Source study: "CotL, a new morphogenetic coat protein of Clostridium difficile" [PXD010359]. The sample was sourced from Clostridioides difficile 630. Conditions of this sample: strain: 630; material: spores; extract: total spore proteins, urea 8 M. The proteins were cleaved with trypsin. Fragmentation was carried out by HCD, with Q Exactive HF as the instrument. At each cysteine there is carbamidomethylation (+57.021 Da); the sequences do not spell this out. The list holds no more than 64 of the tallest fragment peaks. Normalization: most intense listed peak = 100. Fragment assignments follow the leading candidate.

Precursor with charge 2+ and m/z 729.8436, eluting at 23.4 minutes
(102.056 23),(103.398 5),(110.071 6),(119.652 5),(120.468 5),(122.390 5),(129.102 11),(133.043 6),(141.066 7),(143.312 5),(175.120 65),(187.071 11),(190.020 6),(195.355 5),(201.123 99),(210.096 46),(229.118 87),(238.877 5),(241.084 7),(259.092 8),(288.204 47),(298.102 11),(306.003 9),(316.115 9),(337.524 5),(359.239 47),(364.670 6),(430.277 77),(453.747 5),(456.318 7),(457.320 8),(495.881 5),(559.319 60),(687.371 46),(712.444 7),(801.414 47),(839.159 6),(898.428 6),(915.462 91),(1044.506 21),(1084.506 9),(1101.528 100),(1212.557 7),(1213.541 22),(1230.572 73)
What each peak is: 102.056 Imm-E, 175.120 y1+, 187.071 internal EG, 201.123 a2+, 229.118 b2+, 241.084 internal EE-H2O, 259.092 internal EE, 288.204 y2+, 298.102 internal EEG-H2O, 316.115 internal EEG, 359.239 y3+, 430.277 y4+, 559.319 y5+, 687.371 y6+, 801.414 y7+, 898.428 y8-NH3+, 915.462 y8+, 1044.506 y9+, 1084.506 y10-NH3+, 1101.528 y10+, 1212.557 y11-H2O+, 1213.541 y11-NH3+, 1230.572 y11+
Assignment: VEEGENNQEAALR
ID confidence: 0.99
Mods: none
Mass error: -1.4 ppm
Bond coverage: 11 of 12
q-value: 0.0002
Protein: Hydrolase, NUDIX family (CD630_33980, Q180P7)
Taxon: Clostridioides difficile
Order taken from the database: V1-E2